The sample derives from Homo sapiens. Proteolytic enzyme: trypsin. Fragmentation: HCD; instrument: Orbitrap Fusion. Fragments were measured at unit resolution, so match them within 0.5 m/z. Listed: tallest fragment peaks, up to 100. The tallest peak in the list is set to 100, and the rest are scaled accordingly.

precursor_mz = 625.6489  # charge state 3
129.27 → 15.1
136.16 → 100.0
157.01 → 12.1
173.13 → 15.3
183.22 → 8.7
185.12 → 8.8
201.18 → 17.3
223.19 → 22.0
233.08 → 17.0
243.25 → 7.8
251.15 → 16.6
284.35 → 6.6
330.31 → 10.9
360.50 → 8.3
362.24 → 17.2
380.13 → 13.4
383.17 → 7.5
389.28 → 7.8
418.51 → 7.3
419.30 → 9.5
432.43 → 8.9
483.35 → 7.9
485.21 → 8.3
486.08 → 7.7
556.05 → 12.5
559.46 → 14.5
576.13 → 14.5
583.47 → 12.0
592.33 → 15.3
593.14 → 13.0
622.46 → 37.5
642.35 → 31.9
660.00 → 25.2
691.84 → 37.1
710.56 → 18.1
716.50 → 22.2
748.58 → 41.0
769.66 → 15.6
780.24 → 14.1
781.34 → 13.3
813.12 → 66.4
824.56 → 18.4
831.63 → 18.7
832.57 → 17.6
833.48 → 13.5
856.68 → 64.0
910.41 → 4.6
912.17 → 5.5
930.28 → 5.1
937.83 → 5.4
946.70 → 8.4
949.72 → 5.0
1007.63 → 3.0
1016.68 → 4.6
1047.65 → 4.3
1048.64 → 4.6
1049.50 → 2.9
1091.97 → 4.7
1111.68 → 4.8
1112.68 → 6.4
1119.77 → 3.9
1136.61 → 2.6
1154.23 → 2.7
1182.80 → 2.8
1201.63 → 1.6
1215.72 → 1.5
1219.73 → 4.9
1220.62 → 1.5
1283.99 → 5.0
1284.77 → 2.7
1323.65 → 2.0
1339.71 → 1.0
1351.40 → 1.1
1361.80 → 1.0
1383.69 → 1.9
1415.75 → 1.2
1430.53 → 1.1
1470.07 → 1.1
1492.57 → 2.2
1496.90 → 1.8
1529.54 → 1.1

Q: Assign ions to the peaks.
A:
  432.43 y3
  1111.68 y8
  556.05 y8^2
  1182.80 y9
  642.35 y10^2
  691.84 y11^2
  748.58 y12^2
  813.12 y13^2
  856.68 y14^2
  251.15 b2
  380.13 b3
  592.33 b5
  233.08 b2-H2O
  362.24 b3-H2O
  223.19 a2
  136.16 Imm-Y

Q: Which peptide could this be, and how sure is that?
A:
1. YSELVTAYQM[Oxidation]LQREK [99%]